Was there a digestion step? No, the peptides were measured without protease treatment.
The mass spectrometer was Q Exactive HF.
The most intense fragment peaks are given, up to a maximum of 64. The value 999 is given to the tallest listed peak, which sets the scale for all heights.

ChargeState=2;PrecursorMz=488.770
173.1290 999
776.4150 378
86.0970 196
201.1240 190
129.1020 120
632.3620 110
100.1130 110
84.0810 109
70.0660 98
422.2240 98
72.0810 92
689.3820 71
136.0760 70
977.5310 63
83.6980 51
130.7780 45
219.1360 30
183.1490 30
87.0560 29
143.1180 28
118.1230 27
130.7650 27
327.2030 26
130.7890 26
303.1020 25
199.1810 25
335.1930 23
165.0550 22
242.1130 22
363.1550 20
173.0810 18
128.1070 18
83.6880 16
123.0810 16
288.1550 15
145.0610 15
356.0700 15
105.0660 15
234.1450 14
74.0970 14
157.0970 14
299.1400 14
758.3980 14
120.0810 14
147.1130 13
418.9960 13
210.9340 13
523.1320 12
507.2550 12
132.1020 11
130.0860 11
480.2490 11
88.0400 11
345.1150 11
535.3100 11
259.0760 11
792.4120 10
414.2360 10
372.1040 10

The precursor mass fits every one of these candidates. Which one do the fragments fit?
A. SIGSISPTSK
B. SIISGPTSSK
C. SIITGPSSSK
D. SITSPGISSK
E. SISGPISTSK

Answer: E, SISGPISTSK. How many b and y ions match? 6 for A, 5 for B, 4 for C, 4 for D and 10 for E.

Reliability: 99%
Interpreted peaks: 70.07 -> immonium P | 84.08 -> immonium K-NH3 | 86.10 -> immonium L/I | 129.10 -> y1-H2O+ | 130.09 -> y1-NH3+ | 145.06 -> internal-SG | 147.11 -> y1+ | 173.13 -> a2+ | 201.12 -> b2+ | 234.15 -> y2+ | 242.11 -> internal-SGP | 288.16 -> b3+ | 335.19 -> y3+ | 422.22 -> y4+ | 535.31 -> y5+ | 632.36 -> y6+ | 689.38 -> y7+ | 758.40 -> y8-H2O+ | 776.42 -> y8+